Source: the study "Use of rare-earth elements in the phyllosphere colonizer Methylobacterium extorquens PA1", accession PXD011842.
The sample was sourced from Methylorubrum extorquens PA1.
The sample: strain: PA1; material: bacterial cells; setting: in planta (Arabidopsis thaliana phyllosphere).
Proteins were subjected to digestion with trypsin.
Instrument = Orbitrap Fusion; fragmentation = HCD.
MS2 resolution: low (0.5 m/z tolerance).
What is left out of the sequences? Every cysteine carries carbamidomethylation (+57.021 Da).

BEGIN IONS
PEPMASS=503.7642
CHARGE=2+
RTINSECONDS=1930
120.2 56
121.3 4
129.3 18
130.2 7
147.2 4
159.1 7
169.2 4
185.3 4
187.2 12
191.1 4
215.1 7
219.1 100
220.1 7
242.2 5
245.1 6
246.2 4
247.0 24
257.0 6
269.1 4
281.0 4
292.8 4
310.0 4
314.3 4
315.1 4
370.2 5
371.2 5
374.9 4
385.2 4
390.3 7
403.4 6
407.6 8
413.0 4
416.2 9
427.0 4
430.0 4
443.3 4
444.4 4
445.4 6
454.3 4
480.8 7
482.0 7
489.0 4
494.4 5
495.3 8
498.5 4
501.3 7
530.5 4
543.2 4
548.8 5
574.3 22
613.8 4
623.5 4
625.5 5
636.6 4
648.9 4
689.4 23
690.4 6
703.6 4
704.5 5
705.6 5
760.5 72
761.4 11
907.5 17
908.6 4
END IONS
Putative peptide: VFADEGQIK
How sure: secure
Mods: none
Formula: C45H71N11O15
Backbone bonds with an ion: 5 of 8
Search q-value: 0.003
Precursor neutral mass: 1005.514 Da
Fragment ions: 120.2 is immonium F; 129.3 is y1-18; 147.2 is y1; 219.1 is a2; 247.0 is b2; 574.3 is y5; 689.4 is y6; 690.4 is y6+i; 760.5 is y7; 761.4 is y7+i; 907.5 is y8; 908.6 is y8+i